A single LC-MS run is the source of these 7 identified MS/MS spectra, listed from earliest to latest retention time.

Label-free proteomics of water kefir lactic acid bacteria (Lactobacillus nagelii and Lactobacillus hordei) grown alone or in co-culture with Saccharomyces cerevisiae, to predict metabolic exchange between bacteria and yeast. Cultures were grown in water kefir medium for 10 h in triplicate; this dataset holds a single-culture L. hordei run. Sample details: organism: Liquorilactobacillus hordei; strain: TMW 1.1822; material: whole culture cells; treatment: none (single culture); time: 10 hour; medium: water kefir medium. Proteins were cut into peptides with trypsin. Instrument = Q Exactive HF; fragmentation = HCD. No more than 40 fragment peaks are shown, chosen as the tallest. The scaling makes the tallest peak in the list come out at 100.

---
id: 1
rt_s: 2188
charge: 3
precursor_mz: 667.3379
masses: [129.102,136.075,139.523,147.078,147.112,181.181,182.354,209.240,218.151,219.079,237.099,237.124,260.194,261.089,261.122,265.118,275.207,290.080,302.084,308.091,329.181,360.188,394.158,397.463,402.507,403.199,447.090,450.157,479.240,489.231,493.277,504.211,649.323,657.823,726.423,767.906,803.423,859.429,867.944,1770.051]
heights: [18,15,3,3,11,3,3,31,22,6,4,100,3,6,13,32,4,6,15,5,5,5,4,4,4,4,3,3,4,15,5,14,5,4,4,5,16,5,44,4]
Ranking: {"TYEANTSSAESNKDILKK selected as M+1": "90%"}
Explained peaks:
m/z 129.10: y1-H2O
m/z 136.08: imm Y
m/z 147.11: y1
m/z 237.12: a2
m/z 265.12: b2
m/z 275.21: y2
m/z 394.16: b3
m/z 767.91: y14++
m/z 803.42: y15++
m/z 859.43: y16-NH3++
m/z 867.94: y16++

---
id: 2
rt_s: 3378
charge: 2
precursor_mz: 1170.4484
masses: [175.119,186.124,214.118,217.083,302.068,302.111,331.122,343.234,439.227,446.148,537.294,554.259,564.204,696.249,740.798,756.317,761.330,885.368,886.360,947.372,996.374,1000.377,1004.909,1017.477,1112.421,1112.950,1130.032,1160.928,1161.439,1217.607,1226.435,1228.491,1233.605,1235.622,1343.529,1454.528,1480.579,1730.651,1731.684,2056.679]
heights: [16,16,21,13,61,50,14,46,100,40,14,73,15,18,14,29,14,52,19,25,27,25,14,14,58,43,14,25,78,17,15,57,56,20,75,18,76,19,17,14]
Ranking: {"DTNDYSYHDDIDESDDYTR selected as M+1": "99%"}
Explained peaks:
m/z 175.12: y1
m/z 217.08: b2
m/z 331.12: b3
m/z 439.23: y3
m/z 446.15: b4
m/z 554.26: y4
m/z 696.25: b6
m/z 740.80: y12++
m/z 756.32: y6
m/z 885.37: y7
m/z 947.37: y15++
m/z 996.37: b8
m/z 1000.38: y8
m/z 1112.42: y18++
m/z 1160.93: parent-H2O++
m/z 1161.44: parent-NH3++
m/z 1226.44: b10
m/z 1228.49: y10
m/z 1343.53: y11
m/z 1454.53: b12
m/z 1480.58: y12
m/z 1730.65: y14

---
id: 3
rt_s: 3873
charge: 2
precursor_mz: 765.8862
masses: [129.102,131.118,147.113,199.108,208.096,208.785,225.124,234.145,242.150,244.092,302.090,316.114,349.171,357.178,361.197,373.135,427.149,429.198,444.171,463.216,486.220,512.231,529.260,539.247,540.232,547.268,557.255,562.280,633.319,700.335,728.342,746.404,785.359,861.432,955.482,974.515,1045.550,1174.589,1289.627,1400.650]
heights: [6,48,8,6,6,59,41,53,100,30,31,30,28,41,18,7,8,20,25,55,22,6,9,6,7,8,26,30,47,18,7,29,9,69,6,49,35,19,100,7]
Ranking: {"IQDEAIDIAVNN(+0.98)SK": "98%"}
Explained peaks:
m/z 129.10: y1-H2O
m/z 147.11: y1
m/z 225.12: b2-NH3
m/z 234.15: y2
m/z 242.15: b2
m/z 244.09: internal QD
m/z 316.11: internal DEA
m/z 349.17: y3
m/z 357.18: b3
m/z 373.14: internal QDE
m/z 429.20: internal DEAI
m/z 444.17: internal QDEA
m/z 463.22: y4
m/z 486.22: b4
m/z 529.26: a5
m/z 539.25: b5-H2O
m/z 540.23: b5-NH3
m/z 557.26: b5
m/z 562.28: y5
m/z 633.32: y6
m/z 700.34: y13-H2O++
m/z 746.40: y7
m/z 785.36: b7
m/z 861.43: y8
m/z 974.52: y9
m/z 1045.55: y10
m/z 1174.59: y11
m/z 1289.63: y12
m/z 1400.65: y13-NH3

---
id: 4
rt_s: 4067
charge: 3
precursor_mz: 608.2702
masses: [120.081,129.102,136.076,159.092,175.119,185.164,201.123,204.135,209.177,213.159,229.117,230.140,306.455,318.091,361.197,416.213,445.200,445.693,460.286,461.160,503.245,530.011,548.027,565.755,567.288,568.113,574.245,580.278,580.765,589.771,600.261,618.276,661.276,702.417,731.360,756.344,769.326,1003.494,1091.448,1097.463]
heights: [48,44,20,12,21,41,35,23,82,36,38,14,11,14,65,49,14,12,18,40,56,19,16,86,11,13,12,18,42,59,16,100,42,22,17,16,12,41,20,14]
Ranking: {"C(+57.02)YHLSIDSDLDSPDGK selected as M+1": "99%"}
Explained peaks:
m/z 129.10: y1-H2O
m/z 136.08: imm Y
m/z 204.14: y2
m/z 318.09: internal DSD
m/z 416.21: y4
m/z 445.20: b7++
m/z 461.16: b3
m/z 503.25: y5
m/z 574.25: b4
m/z 600.26: y6-H2O
m/z 618.28: y6
m/z 661.28: b5
m/z 731.36: y7
m/z 756.34: b6-H2O
m/z 1091.45: b9

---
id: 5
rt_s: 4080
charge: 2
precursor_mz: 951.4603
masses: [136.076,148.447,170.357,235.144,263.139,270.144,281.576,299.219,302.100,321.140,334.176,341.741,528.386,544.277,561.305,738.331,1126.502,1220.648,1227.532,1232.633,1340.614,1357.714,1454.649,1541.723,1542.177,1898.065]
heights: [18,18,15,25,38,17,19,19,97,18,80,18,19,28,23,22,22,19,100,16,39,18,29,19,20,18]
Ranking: {"VYALNITDTTASTDSGSGK selected as M+1": "90%"}
Explained peaks:
m/z 136.08: imm Y
m/z 235.14: a2
m/z 263.14: b2
m/z 334.18: b3
m/z 544.28: b5-NH3
m/z 561.31: b5
m/z 738.33: y8
m/z 1126.50: y12
m/z 1227.53: y13
m/z 1232.63: b12-H2O
m/z 1340.61: y14
m/z 1454.65: y15

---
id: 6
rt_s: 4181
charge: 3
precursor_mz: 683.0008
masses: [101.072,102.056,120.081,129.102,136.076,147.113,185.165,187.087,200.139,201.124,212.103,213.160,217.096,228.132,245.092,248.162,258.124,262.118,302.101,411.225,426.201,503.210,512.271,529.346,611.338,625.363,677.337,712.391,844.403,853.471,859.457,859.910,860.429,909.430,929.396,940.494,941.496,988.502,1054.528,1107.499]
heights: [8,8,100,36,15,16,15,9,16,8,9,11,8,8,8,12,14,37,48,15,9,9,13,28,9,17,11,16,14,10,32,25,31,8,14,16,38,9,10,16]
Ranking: {"QTVN(+0.98)GDSKDLEFTVTYTK": "90%"}
Explained peaks:
m/z 101.07: a1
m/z 102.06: imm E
m/z 120.08: imm F
m/z 129.10: y1-H2O
m/z 136.08: imm Y
m/z 147.11: y1
m/z 201.12: internal TV
m/z 212.10: b2-H2O
m/z 248.16: y2
m/z 411.23: y3
m/z 426.20: b4-H2O
m/z 512.27: y4
m/z 611.34: y5
m/z 712.39: y6
m/z 859.46: y7
m/z 859.91: y15++
m/z 909.43: y16++
m/z 929.40: b9-NH3
m/z 988.50: y8

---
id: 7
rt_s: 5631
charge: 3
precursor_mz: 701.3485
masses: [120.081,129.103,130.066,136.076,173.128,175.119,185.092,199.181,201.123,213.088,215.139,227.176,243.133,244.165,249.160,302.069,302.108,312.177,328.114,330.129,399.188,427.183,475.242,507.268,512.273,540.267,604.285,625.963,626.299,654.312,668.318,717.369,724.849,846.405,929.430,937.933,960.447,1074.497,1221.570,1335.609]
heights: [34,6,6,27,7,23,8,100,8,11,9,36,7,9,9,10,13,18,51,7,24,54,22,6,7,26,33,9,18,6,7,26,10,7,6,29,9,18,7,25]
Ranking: {"ILPDDVINFNNELEYHR selected as M+1": "99%"}
Explained peaks:
m/z 120.08: imm F
m/z 136.08: imm Y
m/z 175.12: y1
m/z 185.09: internal PD-CO
m/z 199.18: a2
m/z 213.09: internal PD
m/z 215.14: internal EL-CO
m/z 227.18: b2
m/z 243.13: internal EL
m/z 312.18: y2
m/z 328.11: internal PDD
m/z 330.13: internal DDV
m/z 427.18: internal PDDV
m/z 475.24: y3
m/z 540.27: internal PDDVI
m/z 604.29: y4
m/z 654.31: internal PDDVIN
m/z 717.37: y5
m/z 724.85: y11++
m/z 846.41: y6
m/z 929.43: y15-NH3++
m/z 937.93: y15++
m/z 960.45: y7
m/z 1074.50: y8
m/z 1221.57: y9
m/z 1335.61: y10